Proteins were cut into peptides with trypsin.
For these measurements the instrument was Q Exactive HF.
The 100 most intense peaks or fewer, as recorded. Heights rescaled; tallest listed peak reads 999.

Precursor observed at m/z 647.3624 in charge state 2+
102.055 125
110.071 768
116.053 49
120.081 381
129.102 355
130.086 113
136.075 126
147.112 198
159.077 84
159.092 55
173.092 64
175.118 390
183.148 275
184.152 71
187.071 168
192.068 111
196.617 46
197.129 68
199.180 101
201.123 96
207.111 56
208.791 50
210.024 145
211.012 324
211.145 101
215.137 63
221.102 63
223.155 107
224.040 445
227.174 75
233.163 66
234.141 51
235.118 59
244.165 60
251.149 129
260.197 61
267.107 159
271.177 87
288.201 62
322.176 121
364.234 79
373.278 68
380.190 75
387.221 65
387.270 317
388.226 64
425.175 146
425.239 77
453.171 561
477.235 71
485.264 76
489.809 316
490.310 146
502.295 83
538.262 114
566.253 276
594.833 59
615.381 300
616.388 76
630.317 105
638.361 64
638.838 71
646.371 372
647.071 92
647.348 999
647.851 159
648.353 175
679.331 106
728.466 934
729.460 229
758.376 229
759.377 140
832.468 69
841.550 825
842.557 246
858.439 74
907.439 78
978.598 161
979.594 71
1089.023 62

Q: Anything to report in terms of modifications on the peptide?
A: No, nothing to report.

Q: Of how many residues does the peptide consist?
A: Its length is 11 residues.

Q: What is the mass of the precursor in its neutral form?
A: The neutral mass is 1292.710 Da, from (m/z − 1.00728) × 2.

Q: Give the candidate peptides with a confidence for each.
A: DAEHLIIDVIR
Confidence: 99%

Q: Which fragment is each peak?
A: immonium E (102.06), immonium H (110.07), a2 (159.08), y1 (175.12), b2 (187.07), internal-LI-CO (199.18), internal-HL-CO (223.16), internal-LI (227.17), internal-HL (251.15), internal-EH (267.11), y2-NH3 (271.18), y2 (288.20), internal-HLI (364.23), internal-EHL (380.19), y3 (387.27), a4 (425.18), b4 (453.17), y4-NH3 (485.26), y8++ (489.81), y8++ 13C (490.31), y4 (502.30), a5 (538.26), b5 (566.25), y5 (615.38), y5 13C (616.39), parent-H2O++ (638.36), parent-NH3++ (638.84), b6 (679.33), y6 (728.47), y7 (841.55), y7 13C (842.56), b8 (907.44), y8 (978.60), y8 13C (979.59)